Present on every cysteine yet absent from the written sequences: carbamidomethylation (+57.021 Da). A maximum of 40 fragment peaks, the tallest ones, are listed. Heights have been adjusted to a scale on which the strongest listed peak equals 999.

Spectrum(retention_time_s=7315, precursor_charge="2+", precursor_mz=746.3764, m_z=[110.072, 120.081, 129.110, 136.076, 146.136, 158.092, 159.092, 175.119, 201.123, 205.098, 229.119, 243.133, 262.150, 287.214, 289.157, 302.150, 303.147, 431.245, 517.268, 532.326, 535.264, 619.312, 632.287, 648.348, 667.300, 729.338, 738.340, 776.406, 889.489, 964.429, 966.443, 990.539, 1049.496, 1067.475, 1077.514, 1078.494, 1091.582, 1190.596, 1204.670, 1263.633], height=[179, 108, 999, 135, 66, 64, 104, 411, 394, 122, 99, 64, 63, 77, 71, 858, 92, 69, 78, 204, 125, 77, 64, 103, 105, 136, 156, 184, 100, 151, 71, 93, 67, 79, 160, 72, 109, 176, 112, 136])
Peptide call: DIGDTTIQLSWSR
ID confidence: confident
PTMs: none | Chemical formula: C64H102N18O23 | Theoretical neutral mass: 1490.7365 Da | Intensity explained: 30% | Bonds covered: 9 of 12 | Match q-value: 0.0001 | Organism: Homo sapiens | Neutral mass: 1490.738 Da | Stretches of unproven order: D1-I2, G3-D4, S10-W11
Interpreted peaks:
y1-NH3+	158.09
imm. W	159.09
y1+	175.12
a2+	201.12
b2+	229.12
y2+	262.15
y4+	535.26
y5+	648.35
y6+	776.41
y7+	889.49
y8+	990.54
y9+	1091.58
y11+	1263.63

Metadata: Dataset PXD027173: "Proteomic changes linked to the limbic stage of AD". Organism(s): Homo sapiens. Conditions of this sample: material: brain tissue, entorhinal cortex; clinical group: Alzheimer's disease (Braak stage III-IV); extract: NAS-d3 chemical acetylation, unenriched peptides (global proteome and acetylome). Enzyme: trypsin. Peptides were fragmented with HCD and the spectra were recorded on Q Exactive HF.